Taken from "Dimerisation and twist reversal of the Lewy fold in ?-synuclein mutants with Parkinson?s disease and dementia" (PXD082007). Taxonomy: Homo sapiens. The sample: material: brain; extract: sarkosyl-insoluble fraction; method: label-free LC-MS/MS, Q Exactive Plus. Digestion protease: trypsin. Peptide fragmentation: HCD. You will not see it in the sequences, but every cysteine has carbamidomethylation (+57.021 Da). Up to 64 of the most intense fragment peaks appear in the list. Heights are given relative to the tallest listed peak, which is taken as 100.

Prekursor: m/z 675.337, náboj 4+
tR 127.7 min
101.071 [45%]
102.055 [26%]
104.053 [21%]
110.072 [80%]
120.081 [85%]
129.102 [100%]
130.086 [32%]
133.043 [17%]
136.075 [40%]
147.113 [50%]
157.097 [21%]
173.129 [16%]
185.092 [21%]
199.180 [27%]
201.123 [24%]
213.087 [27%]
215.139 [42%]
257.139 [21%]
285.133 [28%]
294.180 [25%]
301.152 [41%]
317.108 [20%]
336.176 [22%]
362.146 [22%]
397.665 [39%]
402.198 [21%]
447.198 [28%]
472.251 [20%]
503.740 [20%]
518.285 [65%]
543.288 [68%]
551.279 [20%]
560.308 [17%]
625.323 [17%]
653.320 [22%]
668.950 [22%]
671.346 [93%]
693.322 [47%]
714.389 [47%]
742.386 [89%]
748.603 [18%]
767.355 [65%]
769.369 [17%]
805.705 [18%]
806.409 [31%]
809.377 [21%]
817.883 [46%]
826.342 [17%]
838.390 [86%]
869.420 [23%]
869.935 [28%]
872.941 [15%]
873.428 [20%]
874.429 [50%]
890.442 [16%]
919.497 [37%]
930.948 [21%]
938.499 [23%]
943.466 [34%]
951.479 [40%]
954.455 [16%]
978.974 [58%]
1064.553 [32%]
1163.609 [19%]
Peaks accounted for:
147.113,y1
294.180,y2
551.279,y4
767.355,y6
838.390,y7
951.479,y8
1064.553,y9
1163.609,y10
872.941,y16(2+)
978.974,y18(2+)
472.251,b4
543.288,b5
671.346,b6
336.176,b6(2+)
742.386,b7
954.455,b9
817.883,b16(2+)
874.429,b17(2+)
129.102,y1-H2O
130.086,y1-NH3
809.377,b16-NH3(2+)
714.389,a7
185.092,internal-PD-CO
213.087,internal-PD
101.071,immonium Q
102.055,immonium E
104.053,immonium M
110.072,immonium H
120.081,immonium F
Top candidate: SRDLAQAPDMQGGHAVLIASEEQFK - very strong, 99%
Formula: C115H184N34O39S
Calculated mass: 2697.3181 Da
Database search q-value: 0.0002
Protein: Lethal(2) giant larvae protein homolog 1 (LLGL1, Q15334)
Cleavage: one end was not made by the enzyme